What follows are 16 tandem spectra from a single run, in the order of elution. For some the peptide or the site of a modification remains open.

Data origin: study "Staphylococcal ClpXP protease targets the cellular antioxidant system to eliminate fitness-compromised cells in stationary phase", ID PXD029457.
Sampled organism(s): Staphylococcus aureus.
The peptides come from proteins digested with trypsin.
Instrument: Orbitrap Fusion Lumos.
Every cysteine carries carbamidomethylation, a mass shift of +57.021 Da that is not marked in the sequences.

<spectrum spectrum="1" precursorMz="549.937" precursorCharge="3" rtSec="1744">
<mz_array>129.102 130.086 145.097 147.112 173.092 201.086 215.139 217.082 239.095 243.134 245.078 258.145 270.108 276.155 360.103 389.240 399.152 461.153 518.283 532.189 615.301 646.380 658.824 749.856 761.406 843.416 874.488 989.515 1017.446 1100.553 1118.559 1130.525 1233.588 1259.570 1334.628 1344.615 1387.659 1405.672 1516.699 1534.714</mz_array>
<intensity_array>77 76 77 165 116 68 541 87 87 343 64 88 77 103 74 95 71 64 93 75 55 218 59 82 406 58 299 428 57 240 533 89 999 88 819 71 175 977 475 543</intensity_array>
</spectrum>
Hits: {"IEATDEDIDKELEK": "99%"}
Peak labels: {"129.102": "y1-H2O", "130.086": "y1-NH3", "145.097": "AT-CO internal", "147.112": "y1", "173.092": "AT internal", "201.086": "EA internal", "215.139": "a2", "217.082": "TD internal", "243.134": "b2", "245.078": "DE internal", "258.145": "y2-H2O", "276.155": "y2", "360.103": "DED internal", "389.240": "y3", "461.153": "TDED internal", "518.283": "y4", "646.380": "y5", "761.406": "y6", "874.488": "y7", "989.515": "y8", "1100.553": "y9-H2O", "1118.559": "y9", "1130.525": "b10", "1233.588": "y10", "1259.570": "b11", "1334.628": "y11", "1387.659": "y12-H2O", "1405.672": "y12", "1516.699": "y13-H2O", "1534.714": "y13"}

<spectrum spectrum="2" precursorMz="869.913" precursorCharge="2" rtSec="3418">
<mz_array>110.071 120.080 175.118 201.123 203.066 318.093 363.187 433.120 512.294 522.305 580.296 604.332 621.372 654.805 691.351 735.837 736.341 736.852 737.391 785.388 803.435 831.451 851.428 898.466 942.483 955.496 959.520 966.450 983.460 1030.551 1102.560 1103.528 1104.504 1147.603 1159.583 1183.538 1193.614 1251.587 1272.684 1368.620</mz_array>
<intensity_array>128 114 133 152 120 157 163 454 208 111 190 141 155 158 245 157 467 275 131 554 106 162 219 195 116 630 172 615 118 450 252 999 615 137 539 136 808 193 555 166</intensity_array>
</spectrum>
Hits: {"DSDDIYAQNIQITDK": "99%"}
Peak labels: {"203.066": "b2", "318.093": "b3", "363.187": "y3", "433.120": "b4", "604.332": "y5", "831.451": "y7", "942.483": "y8-NH3", "959.520": "y8", "1030.551": "y9", "1193.614": "y10"}

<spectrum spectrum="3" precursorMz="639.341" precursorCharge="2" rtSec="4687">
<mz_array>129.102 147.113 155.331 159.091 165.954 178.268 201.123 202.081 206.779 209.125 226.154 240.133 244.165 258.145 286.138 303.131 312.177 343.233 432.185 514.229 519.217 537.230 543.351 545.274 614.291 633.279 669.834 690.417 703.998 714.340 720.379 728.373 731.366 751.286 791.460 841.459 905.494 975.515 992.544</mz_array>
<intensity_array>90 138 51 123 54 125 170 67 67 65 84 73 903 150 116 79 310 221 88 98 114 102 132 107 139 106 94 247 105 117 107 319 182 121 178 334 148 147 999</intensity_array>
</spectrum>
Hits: {"DGISNTFSIVPK": "99%"}
Peak labels: {"129.102": "y1-H2O", "147.113": "y1", "201.123": "IS internal", "202.081": "SN internal", "226.154": "y2-H2O", "244.165": "y2", "258.145": "a3", "286.138": "b3", "303.131": "SNT internal", "343.233": "y3", "543.351": "y5", "690.417": "y6", "791.460": "y7", "905.494": "y8", "975.515": "y9-NH3", "992.544": "y9"}

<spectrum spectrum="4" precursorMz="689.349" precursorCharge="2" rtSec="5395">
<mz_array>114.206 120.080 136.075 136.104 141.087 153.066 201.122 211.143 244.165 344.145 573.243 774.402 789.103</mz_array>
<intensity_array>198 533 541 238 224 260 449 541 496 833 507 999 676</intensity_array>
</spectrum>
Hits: {"DLDFIISTDNPK": "90%"}
Peak labels: {"120.080": "imm F", "201.122": "a2", "244.165": "y2", "344.145": "b3", "774.402": "y7"}

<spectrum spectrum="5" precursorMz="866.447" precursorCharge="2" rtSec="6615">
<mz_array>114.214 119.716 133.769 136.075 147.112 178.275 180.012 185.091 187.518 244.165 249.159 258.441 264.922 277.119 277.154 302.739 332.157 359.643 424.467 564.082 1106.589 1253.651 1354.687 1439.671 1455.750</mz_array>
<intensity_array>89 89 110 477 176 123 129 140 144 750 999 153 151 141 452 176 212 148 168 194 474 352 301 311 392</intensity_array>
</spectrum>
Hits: {"IYTTFEETLNYLPK": "90%"}
Peak labels: {"136.075": "imm Y", "147.112": "y1", "244.165": "y2", "249.159": "a2", "277.119": "FE internal", "277.154": "b2", "1106.589": "y9", "1253.651": "y10", "1354.687": "y11", "1455.750": "y12"}

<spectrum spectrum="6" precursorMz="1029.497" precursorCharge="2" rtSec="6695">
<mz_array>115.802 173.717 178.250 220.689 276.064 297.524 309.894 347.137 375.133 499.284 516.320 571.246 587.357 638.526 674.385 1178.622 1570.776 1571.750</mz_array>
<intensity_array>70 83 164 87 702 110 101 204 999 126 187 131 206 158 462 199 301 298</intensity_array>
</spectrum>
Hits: {"CDVITYEFENISAQQLK": "90%"}
Peak labels: {"276.064": "b2", "347.137": "a3", "375.133": "b3", "499.284": "y4-NH3", "516.320": "y4", "587.357": "y5", "674.385": "y6", "1570.776": "y13"}

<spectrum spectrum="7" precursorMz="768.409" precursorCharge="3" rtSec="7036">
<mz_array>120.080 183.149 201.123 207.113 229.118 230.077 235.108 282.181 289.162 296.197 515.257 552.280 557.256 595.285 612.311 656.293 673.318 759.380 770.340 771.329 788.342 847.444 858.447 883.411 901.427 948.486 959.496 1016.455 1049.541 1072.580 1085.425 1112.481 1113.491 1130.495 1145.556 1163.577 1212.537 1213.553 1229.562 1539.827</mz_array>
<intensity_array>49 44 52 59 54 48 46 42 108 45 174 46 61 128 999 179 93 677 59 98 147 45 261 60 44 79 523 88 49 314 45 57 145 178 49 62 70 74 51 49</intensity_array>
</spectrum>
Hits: {"SFAGINGVPIALNTTDTEEIIK": "60%", "something else": "40%"}
Peak labels: {"120.080": "imm F", "207.113": "a2", "235.108": "b2", "847.444": "y7", "948.486": "y8", "1049.541": "y9", "1145.556": "y10-H2O", "1163.577": "y10", "1539.827": "y14-H2O"}
Likely interfering peptide: QTESNIDIDNVLTVFPPENR, charge 3, m/z 767.72; its peaks: y2 289.162, y4 515.257, y5 612.311, b6 673.318, y6 759.380, b7 788.342, y7 858.447, b8 901.427, y8 959.496, b9 1016.455, y9 1072.580, b10 1130.495, b11 1229.562

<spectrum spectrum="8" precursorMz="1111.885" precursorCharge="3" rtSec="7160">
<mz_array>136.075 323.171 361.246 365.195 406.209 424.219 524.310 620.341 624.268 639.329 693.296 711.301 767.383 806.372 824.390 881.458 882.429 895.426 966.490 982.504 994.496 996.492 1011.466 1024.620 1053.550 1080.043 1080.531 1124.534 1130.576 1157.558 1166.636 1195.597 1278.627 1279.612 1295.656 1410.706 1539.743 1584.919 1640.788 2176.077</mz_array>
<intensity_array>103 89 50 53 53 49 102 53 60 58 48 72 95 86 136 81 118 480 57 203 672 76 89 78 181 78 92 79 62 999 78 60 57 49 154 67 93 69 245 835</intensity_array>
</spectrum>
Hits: {"AGVHSGDSIAVYPPQTLTEDELATLEDYTIK": "50%", "AGVHSGDSIAVYPPQTLTEDEIATLEDYTIK": "50%"}
These differ only by I and L, which have the same mass.
Peak labels (first sequence): {"136.075": "imm Y", "323.171": "PPQ internal", "361.246": "y3", "365.195": "b4", "424.219": "PPQT internal", "524.310": "y4", "624.268": "b7", "639.329": "y5", "693.296": "b8-H2O", "711.301": "b8", "806.372": "b9-H2O", "824.390": "b9", "881.458": "y7", "895.426": "b10", "982.504": "y8", "994.496": "b11", "1011.466": "b20-NH3++", "1053.550": "y9", "1080.043": "y19-H2O++", "1080.531": "y19-NH3++", "1157.558": "b12", "1166.636": "y10", "1278.627": "y11-NH3", "1295.656": "y11", "1410.706": "y12", "1539.743": "y13", "1640.788": "y14"}

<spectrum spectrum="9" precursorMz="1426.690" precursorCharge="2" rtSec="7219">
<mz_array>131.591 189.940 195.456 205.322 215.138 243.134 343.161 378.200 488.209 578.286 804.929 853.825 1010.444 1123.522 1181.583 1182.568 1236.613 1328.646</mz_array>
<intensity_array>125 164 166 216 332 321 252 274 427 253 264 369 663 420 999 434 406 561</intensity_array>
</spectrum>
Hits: {"SSQNAVLFFDEIHQIIGSGATGSDSGSK": "60%", "something else": "40%"}
Peak labels: {"378.200": "y4", "488.209": "b5", "1010.444": "y12", "1123.522": "y13", "1236.613": "y14"}

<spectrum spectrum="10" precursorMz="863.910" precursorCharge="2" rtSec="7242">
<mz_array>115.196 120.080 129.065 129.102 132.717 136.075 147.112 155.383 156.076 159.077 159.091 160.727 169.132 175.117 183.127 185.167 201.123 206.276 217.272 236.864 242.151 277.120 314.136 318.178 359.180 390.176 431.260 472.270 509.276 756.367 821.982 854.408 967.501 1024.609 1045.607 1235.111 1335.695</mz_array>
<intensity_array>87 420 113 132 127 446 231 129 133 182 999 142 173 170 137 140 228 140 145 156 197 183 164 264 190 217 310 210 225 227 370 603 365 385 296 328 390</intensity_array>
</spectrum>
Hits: {"ETWSQQIEM[Oxidation]FLGNK": "90%"}
Peak labels: {"120.080": "imm F", "129.102": "y1-H2O", "147.112": "y1", "159.091": "imm W", "318.178": "y3", "431.260": "y4", "854.408": "y7", "967.501": "y8"}

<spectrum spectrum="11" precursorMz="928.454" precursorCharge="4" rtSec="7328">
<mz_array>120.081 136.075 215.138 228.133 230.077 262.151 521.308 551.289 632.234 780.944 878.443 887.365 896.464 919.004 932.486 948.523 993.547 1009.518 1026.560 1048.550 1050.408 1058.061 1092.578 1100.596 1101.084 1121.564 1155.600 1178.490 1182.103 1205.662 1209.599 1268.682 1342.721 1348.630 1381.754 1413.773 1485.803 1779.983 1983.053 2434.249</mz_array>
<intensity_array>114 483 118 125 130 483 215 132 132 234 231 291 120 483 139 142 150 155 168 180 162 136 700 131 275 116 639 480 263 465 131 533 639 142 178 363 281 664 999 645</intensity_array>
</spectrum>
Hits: {"LQDDCPSAYQVAYSEFGPVVAAHLGSGGLGLGYVGR": "90%"}
Peak labels: {"120.081": "imm F", "136.075": "imm Y", "228.133": "QV internal", "551.289": "y5", "632.234": "b5", "887.365": "b8", "919.004": "y20++", "948.523": "y10", "1048.550": "y22-NH3++", "1050.408": "b9", "1092.578": "y12", "1100.596": "y23++", "1178.490": "b10", "1182.103": "y24++", "1205.662": "y13", "1342.721": "y14", "1413.773": "y15", "1779.983": "y19", "2434.249": "y25"}

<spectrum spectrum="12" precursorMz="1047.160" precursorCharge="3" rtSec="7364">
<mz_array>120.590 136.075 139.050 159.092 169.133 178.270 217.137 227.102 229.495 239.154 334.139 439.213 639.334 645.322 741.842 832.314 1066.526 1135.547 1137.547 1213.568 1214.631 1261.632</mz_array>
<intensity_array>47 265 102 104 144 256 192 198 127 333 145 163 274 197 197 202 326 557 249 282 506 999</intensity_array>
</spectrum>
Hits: {"GDVM[Oxidation]LIVNTASECGFTSQFEGLQSLYEK": "60%", "something else": "40%"}
Peak labels: {"136.075": "imm Y", "334.139": "FEG internal", "439.213": "y3", "639.334": "y5", "645.322": "b6", "1066.526": "y9"}

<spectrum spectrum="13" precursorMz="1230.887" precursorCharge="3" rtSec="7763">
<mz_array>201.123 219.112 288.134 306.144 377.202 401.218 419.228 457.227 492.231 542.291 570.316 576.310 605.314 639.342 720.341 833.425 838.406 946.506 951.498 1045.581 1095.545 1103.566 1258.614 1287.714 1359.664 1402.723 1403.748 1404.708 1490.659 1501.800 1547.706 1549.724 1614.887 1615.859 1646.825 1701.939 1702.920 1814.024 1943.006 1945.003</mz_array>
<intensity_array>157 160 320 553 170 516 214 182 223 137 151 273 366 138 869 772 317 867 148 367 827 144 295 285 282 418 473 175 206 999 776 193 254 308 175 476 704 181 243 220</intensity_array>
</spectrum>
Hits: {"NASNESFGYTEDEIVSSDVVGMTYGSLFDATQTR": "60%", "something else": "40%"}
Peak labels: {"457.227": "DEIV internal", "576.310": "y5", "838.406": "y7", "951.498": "y8", "1095.545": "y10", "1258.614": "y11", "1359.664": "y12", "1547.706": "y14"}

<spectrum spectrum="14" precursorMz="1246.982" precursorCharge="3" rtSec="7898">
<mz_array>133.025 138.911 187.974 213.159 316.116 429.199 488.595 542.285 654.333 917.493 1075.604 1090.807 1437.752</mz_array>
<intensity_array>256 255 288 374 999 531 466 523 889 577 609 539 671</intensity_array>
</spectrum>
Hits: {"EADLIVLGPGSLYTSVISNLCVNGISDALIHSDAPK": "60%", "something else": "40%"}
Peak labels: {"316.116": "b3", "429.199": "b4", "542.285": "b5", "654.333": "y6", "1437.752": "y14"}

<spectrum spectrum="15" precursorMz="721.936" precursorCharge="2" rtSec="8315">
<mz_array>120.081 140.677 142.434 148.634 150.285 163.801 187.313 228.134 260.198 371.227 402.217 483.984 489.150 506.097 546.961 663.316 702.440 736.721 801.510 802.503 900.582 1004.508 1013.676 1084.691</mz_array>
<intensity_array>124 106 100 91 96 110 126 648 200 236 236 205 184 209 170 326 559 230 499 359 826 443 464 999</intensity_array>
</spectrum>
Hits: {"GGLMALVVSLIELK": "99%"}
Peak labels: {"228.134": "b3", "260.198": "y2", "371.227": "y3-H2O", "702.440": "y6", "801.510": "y7", "900.582": "y8", "1013.676": "y9", "1084.691": "y10"}

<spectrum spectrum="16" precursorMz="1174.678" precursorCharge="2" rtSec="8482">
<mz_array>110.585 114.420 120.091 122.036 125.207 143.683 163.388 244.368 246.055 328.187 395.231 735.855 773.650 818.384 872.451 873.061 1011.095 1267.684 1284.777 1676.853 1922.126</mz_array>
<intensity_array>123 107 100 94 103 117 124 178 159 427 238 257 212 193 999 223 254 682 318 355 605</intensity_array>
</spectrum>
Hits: {"VIDVPTPNIDAVIVIASTILER": "60%", "something else": "40%"}
Peak labels: {"328.187": "b3", "395.231": "VPTP internal", "1011.095": "y19++", "1284.777": "y12", "1922.126": "y18"}